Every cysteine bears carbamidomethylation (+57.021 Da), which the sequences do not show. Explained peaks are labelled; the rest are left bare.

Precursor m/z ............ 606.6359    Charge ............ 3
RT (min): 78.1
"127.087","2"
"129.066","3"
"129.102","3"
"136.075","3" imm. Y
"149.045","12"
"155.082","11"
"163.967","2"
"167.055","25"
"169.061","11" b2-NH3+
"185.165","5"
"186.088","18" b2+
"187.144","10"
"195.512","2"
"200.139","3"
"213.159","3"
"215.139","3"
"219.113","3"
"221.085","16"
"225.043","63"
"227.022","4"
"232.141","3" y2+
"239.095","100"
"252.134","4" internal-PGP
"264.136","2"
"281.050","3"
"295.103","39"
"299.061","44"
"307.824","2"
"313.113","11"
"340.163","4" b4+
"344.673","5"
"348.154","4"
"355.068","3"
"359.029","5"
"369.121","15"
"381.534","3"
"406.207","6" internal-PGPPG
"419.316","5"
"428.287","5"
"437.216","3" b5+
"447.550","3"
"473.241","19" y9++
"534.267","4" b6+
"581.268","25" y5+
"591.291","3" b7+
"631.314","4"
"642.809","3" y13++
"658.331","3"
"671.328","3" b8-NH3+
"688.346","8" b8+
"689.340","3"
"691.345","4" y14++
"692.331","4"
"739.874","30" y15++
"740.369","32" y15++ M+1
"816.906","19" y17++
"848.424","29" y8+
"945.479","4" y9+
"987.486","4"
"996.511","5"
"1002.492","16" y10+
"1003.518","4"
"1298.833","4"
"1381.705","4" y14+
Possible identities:
1) GQPGPPGPQGPPGIGYEGR: 99%
Elemental formula: C80H120N24O25; Calculated mass: 1816.8856 Da; Precursor error: +0.1 ppm; Intensity explained: 36%; Bonds covered: 11 of 18; Source protein: Collagen alpha-1(XVIII) chain (COL18A1, P39060); Residues: 1380-1398; Organism: Homo sapiens; Measured neutral mass: 1816.886 Da; Order not shown by the fragments: G1-Q2, P3-G4, P12-I14, G15-E17, G18-R19

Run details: Organism(s): Homo sapiens. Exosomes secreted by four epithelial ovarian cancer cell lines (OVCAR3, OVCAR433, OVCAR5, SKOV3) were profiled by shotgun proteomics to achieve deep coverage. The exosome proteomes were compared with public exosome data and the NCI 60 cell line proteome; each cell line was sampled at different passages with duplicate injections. Sample conditions: strain: OVCAR3; material: exosomes from cell culture; health: epithelial ovarian cancer; method: Q Exactive LC-MS/MS. Proteins were proteolysed with trypsin. Ion dissociation was performed by HCD.